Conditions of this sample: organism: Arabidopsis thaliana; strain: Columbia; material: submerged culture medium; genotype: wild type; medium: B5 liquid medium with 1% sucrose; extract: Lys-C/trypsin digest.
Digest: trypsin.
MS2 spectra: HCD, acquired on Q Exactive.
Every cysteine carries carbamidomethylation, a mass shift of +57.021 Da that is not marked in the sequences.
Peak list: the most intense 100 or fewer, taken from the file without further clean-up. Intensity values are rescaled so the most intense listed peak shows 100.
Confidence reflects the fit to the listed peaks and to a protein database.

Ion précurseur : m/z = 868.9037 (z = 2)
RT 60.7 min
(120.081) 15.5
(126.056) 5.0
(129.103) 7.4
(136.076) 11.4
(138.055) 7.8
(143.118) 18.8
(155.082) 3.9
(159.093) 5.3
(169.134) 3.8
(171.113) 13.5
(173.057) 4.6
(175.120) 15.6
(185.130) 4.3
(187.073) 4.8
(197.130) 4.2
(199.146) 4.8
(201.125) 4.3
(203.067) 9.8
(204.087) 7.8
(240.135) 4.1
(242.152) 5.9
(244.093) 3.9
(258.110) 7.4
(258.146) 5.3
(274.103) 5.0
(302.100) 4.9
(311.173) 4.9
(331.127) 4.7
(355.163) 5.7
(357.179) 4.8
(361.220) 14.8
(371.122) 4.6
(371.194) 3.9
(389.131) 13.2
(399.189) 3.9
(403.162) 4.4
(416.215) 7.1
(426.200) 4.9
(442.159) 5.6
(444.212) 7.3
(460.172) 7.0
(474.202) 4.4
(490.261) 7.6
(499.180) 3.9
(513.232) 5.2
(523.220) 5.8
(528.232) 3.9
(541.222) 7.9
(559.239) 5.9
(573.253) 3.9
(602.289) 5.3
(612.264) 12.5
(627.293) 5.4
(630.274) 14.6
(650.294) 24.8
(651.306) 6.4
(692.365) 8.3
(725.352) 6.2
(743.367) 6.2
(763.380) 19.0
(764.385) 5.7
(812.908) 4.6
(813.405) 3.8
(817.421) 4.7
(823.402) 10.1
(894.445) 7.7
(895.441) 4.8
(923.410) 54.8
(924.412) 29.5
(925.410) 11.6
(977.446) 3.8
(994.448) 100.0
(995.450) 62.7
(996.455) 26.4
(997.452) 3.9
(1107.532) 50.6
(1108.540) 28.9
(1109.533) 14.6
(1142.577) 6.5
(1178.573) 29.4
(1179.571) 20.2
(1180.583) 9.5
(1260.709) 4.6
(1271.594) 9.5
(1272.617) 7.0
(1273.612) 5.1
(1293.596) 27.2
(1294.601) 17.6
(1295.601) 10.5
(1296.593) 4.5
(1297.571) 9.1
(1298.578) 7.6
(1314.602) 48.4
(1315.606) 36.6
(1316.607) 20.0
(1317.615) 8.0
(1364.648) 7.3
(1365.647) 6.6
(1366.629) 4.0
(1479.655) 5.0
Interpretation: GLSDADALACLCESVR - 0.99
Mods: only the fixed ones | Chemical formula: C69H117N21O27S2 | Calculated mass: 1735.7869 Da | Precursor mass error: +3.4 ppm | Share of listed intensity explained: 65% | Bond coverage: 12 of 15 | Observed mass: 1735.793 Da | Order taken from the database: G1-L2, D4-A5, S14-V15
Peak labels: {"143.118": "a(2)", "171.113": "b(2)", "175.120": "y(1)", "185.130": "internal AL", "187.073": "internal DA", "201.125": "internal LS", "203.067": "internal SD", "240.135": "b(3)-H2O", "258.110": "internal ADA", "258.146": "b(3)", "274.103": "internal SDA", "302.100": "internal DAD", "355.163": "b(4)-H2O", "361.220": "y(3)", "371.194": "internal ADAL", "389.131": "internal SDAD", "416.215": "a(5)", "426.200": "b(5)-H2O", "444.212": "b(5)", "490.261": "y(4)", "541.222": "b(6)-H2O", "559.239": "b(6)", "612.264": "b(7)-H2O", "630.274": "b(7)", "650.294": "y(5)", "725.352": "b(8)-H2O", "763.380": "y(6)", "764.385": "y(6) iso1", "923.410": "y(7)", "924.412": "y(7) iso1", "925.410": "y(7) iso2", "994.448": "y(8)", "995.450": "y(8) iso1", "996.455": "y(8) iso2", "997.452": "y(8) iso3", "1107.532": "y(9)", "1108.540": "y(9) iso1", "1109.533": "y(9) iso2", "1178.573": "y(10)", "1179.571": "y(10) iso1", "1180.583": "y(10) iso2", "1293.596": "y(11)", "1294.601": "y(11) iso1", "1295.601": "y(11) iso2", "1296.593": "y(11) iso3", "1479.655": "y(13)"}